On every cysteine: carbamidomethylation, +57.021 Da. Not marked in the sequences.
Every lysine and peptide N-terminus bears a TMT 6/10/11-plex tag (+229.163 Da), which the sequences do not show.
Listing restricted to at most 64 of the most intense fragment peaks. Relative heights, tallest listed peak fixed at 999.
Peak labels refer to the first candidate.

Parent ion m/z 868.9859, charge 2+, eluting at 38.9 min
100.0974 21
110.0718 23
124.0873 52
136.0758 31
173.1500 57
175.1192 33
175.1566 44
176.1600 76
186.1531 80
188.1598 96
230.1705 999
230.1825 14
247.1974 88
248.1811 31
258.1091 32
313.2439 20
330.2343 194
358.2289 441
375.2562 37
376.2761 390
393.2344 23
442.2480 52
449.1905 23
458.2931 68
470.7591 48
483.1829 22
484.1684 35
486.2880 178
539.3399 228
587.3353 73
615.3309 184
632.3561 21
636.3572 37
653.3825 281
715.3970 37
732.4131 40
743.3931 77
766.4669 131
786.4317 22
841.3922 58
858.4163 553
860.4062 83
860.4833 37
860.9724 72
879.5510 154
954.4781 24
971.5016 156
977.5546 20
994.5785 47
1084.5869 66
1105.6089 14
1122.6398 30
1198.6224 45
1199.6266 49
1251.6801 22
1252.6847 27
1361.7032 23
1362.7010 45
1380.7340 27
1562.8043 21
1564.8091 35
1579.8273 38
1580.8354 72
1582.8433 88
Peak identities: tag ion = 230.1705, b5 = 858.4163, b1 = 358.2289, y1 = 376.2761, y3 = 653.3825, y2 = 539.3399, a1 = 330.2343, b3 = 615.3309, b2 = 486.2880, b6 = 971.5016, y5 = 879.5510, y4 = 766.4669, b4 = 743.3931, a3 = 587.3353, a2 = 458.2931, b7 = 1084.5869, b5-NH3 = 841.3922, b8 M+1 = 1199.6266, y6 = 994.5785, b8 = 1198.6224, y9-NH3 = 1362.7010, a4 = 715.3970, y3-NH3 = 636.3572, internal QE = 258.1091, immonium Y = 136.0758, y7 = 1122.6398, y8 M+1 = 1252.6847, b6-NH3 = 954.4781, b9 = 1361.7032, y8 = 1251.6801, y6-NH3 = 977.5546, y7-NH3 = 1105.6089
Possible identities:
1) QQEQN[+0.9840]IINYK	99%
PTMs: deamidation on N5 | Elemental formula: C71[13C]8H127N17[15N]2O24 | Monoisotopic mass: 1735.9510 Da | Precursor mass error: +3.6 ppm | Intensity explained: 77% | Bond coverage: 9 of 9 | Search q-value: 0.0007 | Protein: Alpha-actinin-3 (Actn3, O88990) | Residues: 686-695 | Neutral mass: 1735.957 Da

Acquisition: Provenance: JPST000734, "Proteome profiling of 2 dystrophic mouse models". Species sampled: Mus musculus. Recorded for this sample: strain: C57BL/6 background; material: tibialis anterior muscle; health: mixed: healthy and Duchenne muscular dystrophy models; multiplexed genotypes: wild type, mdx, mdx52 (3 mice each); fraction: IEF fraction 41. Enzyme used for proteolysis: trypsin. Run on Q Exactive, fragmented with HCD.